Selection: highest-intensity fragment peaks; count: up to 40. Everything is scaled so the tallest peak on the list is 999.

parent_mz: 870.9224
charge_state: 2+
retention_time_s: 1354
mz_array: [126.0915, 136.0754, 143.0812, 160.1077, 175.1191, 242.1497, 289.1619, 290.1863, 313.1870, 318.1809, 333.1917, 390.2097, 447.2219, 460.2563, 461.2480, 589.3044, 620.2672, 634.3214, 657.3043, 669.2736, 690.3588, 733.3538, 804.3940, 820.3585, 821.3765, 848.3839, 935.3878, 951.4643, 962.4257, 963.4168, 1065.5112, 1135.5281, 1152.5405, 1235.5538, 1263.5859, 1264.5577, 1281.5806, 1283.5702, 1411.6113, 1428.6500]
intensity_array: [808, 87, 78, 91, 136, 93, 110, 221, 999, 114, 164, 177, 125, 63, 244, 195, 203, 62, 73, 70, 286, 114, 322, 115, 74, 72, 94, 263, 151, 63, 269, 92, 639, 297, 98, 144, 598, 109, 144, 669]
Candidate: AAK(ac)FESNFNTQATNR
Estimated confidence: 99%
Modified residues: acetylation on K3
Calculated monoisotopic mass: 1739.8227 Da
Share of listed intensity explained: 77%
Backbone bonds with an ion: 13 of 14
Protein match: Lysozyme C (LYZ, P00698)
Protein positions: 49-63
Taxon: Gallus gallus
Identified fragments:
313.1870	b3
126.0915	Imm-K(ac)-NH3
1428.6500	y12
1152.5405	b10
1281.5806	y11
804.3940	y7
690.3588	y6
1065.5112	y9
951.4643	y8
461.2480	y4
290.1863	internal K(ac)F-CO
589.3044	b5
390.2097	y3
1411.6113	y12-NH3
1264.5577	y11-NH3
175.1191	y1
447.2219	internal K(ac)FE
318.1809	internal K(ac)F
289.1619	y2
242.1497	internal AK(ac)
143.0812	b2
460.2563	b4

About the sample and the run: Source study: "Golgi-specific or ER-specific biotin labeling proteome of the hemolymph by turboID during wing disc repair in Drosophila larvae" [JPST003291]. Source organism: Drosophila melanogaster. Recorded for this sample: material: larval hemolymph; genotype: fat body Mgat2-V5-TurboID (Golgi-targeted); treatment: wing disc ablation. Digestion was done with trypsin. Precursors were fragmented using HCD; instrument: Q Exactive.